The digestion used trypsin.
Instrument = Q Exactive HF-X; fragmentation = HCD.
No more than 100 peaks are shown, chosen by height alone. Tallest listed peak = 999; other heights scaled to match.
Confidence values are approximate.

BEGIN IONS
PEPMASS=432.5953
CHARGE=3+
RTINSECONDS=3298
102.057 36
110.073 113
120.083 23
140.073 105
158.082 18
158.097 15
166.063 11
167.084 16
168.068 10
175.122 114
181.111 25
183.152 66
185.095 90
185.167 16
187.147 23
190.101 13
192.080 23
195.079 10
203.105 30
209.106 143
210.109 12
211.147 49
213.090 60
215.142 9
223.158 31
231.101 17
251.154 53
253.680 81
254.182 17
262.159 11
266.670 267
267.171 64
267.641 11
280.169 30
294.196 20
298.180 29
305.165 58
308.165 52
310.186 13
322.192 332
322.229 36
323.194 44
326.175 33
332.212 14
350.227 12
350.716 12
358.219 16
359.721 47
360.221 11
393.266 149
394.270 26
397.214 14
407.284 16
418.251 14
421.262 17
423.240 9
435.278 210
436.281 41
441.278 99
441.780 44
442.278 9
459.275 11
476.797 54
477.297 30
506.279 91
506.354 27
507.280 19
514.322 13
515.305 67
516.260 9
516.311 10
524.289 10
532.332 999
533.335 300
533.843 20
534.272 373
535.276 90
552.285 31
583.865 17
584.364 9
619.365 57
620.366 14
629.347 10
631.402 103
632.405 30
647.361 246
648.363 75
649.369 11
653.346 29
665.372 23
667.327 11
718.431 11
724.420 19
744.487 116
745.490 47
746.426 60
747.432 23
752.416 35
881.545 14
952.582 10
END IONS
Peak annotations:
175.122 → y1
322.192 → y2
435.278 → y3
532.332 → y4
266.670 → y4(2+)
631.402 → y5
744.487 → y6
881.545 → y7
441.278 → y7(2+)
952.582 → y8
476.797 → y8(2+)
583.865 → y10(2+)
231.101 → b2
552.285 → b5
665.372 → b6
158.097 → y1-NH3
305.165 → y2-NH3
418.251 → y3-NH3
514.322 → y4-H2O
515.305 → y4-NH3
213.090 → b2-H2O
326.175 → b3-H2O
397.214 → b4-H2O
534.272 → b5-H2O
267.641 → b5-H2O(2+)
647.361 → b6-H2O
746.426 → b7-H2O
102.057 → a1
203.105 → a2
524.289 → a5
181.111 → internal AH-CO
183.152 → internal PL-CO
187.147 → internal TI-CO
209.106 → internal AH
211.147 → internal PL
215.142 → internal TI
223.158 → internal HL-CO
251.154 → internal HL
358.219 → internal PLF
421.262 → internal AHLV
423.240 → internal TIAH
110.073 → immonium H
120.083 → immonium F
210.109 → internal AH M+1
267.171 → y4(2+) M+1
323.194 → y2 M+1
436.281 → y3 M+1
441.780 → y7(2+) M+1
442.278 → y7(2+) M+2
477.297 → y8(2+) M+1
516.311 → y4-NH3 M+1
533.335 → y4 M+1
535.276 → b5-H2O M+1
584.364 → y10(2+) M+1
632.405 → y5 M+1
648.363 → b6-H2O M+1
649.369 → b6-H2O M+2
745.490 → y6 M+1
747.432 → b7-H2O M+1
Proposed peptide: ETIAHLVPLFR 0.99
Modifications: none
Precursor error: +18.7 ppm
Backbone bonds with an ion: 10 of 10
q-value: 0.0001
Taxon: Brochothrix thermosphacta
Observed mass: 1294.764 Da
Residues the ladder does not order: none